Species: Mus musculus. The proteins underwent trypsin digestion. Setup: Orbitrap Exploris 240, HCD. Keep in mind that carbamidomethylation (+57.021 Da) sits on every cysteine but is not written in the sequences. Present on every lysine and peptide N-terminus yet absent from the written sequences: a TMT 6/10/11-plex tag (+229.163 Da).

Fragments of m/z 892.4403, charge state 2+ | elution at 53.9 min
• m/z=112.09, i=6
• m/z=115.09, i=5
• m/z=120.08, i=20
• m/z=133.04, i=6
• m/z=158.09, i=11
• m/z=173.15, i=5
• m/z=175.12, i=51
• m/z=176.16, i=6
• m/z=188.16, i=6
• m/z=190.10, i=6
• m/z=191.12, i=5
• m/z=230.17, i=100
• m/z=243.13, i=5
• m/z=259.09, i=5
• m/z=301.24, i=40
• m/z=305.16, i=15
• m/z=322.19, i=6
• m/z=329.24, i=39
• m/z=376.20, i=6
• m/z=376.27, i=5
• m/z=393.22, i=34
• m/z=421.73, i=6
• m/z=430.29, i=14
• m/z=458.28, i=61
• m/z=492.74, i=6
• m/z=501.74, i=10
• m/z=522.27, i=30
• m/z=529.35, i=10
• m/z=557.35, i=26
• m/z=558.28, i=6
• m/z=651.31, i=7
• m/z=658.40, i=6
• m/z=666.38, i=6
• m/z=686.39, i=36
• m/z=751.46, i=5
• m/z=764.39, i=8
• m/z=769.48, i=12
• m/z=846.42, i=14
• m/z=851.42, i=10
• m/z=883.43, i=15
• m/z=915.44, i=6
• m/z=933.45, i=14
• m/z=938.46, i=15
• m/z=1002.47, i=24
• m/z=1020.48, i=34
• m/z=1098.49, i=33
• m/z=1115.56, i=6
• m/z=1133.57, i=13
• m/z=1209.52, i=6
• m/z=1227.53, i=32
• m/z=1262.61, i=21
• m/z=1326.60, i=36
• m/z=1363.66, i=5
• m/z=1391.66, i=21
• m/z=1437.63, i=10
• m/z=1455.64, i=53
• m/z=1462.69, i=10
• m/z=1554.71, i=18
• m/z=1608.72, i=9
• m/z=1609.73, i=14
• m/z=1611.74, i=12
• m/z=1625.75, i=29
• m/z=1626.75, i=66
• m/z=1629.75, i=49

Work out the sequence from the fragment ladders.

The precursor at m/z 892.4403 with charge 2+ has a neutral mass of 1782.866 Da.

y series, read from the C-terminus, starting from water plus a proton (19.018):
y1 175.12: +156.10 = R
y2 322.19: +147.07 = F
y3 393.22: +71.03 = A
y4 522.27: +129.05 = E
y5 651.31: +129.04 = E
y6 764.39: +113.08 = L/I
y7 851.42: +87.03 = S
y8 938.46: +87.04 = S
y9 1098.49: +160.03 = C(+57.02)
y10 1227.53: +129.04 = E
y11 1326.60: +99.07 = V
y12 1455.64: +129.04 = E
Last y ion to MH+: 328.23 = V with the terminal +229.16

b ladder, read from the N-terminal end, beginning with a proton (1.007):
b1 329.24: +328.23 = V with the terminal +229.16
b2 458.28: +129.04 = E
b3 557.35: +99.07 = V
b4 686.39: +129.04 = E
b5 846.42: +160.03 = C(+57.02)
b6 933.45: +87.03 = S
b7 1020.48: +87.03 = S
b8 1133.57: +113.09 = L/I
b9 1262.61: +129.04 = E
b10 1391.66: +129.05 = E
b11 1462.69: +71.03 = A
Subtract the last b ion from the whole peptide (MH+, less water): 303.17 = tentatively F + R, order unknown

Match: VEVECSSLEEAFR, calculated mass 1782.866 Da. Note that the steps do not separate L from I.

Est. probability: 0.99
Explained peaks:
112.09,R-NH3 immonium
120.08,F immonium
133.04,C(cam) immonium
158.09,y1-NH3
175.12,y1
230.17,intact tag
243.13,internal-LE
259.09,internal-EE
301.24,a1
305.16,y2-NH3
322.19,y2
329.24,b1
376.20,y3-NH3
393.22,y3
430.29,a2
458.28,b2
522.27,y4
529.35,a3
557.35,b3
651.31,y5
658.40,a4
686.39,b4
764.39,y6
846.42,b5
851.42,y7
883.43,precursor-H2O++
915.44,b6-H2O
933.45,b6
938.46,y8
1002.47,b7-H2O
1020.48,b7
1098.49,y9
1115.56,b8-H2O
1133.57,b8
1209.52,y10-H2O
1227.53,y10
1262.61,b9
1326.60,y11
1363.66,a10
1391.66,b10
1437.63,y12-H2O
1455.64,y12
1462.69,b11